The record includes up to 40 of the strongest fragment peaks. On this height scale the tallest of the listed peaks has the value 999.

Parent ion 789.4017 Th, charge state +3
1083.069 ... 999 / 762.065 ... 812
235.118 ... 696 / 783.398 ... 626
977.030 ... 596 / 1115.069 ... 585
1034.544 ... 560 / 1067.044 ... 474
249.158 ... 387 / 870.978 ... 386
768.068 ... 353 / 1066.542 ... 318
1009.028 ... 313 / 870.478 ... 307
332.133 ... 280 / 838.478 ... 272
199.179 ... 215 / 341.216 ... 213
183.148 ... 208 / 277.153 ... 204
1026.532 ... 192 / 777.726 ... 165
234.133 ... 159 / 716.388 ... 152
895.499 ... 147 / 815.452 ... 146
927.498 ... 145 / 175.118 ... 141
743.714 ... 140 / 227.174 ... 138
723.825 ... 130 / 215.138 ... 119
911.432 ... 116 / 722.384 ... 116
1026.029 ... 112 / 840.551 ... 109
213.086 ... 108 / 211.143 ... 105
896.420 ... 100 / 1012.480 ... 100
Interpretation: HPDYNPQNIRNDIM(ox)LLQLR
Confidence: very likely, 90%
PTMs: oxidation on M14; Formula: C102H164N32O31S; Protein: Cathepsin G (Ctsg, P28293); Organism: Mus musculus; Observed mass: 2365.183 Da; Stretches of unproven order: P6-L18
Fragment assignments: 1083.069: y18-CH4SO++, 235.118: b2, 783.398: precursor-H2O+++, 977.030: y16-CH4SO++, 1115.069: y18++, 1034.544: y17-CH4SO++, 1067.044: y17++ isotope, 870.978: y14++ isotope, 768.068: precursor-CH4SO+++, 1066.542: y17++, 1009.028: y16++, 870.478: y14++, 332.133: b3-H2O, 838.478: y14-CH4SO++, 895.499: y15-CH4SO++, 927.498: y15++, 175.118: y1, 743.714: y18+++, 723.825: b12-H2O++

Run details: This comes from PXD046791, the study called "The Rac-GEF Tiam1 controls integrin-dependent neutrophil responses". Species: Mus musculus. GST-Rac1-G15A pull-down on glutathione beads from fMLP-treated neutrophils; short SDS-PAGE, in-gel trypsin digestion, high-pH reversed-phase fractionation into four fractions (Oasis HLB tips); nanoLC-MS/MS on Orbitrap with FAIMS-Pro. Conditions of this sample: material: neutrophils; treatment: fMLP; bait GST-Rac1-G15A; extract: GST-Rac1-G15A pull-down, high-pH reversed-phase fractions. The digesting enzyme was trypsin. Spectra from Orbitrap Fusion Lumos, fragmentation method HCD.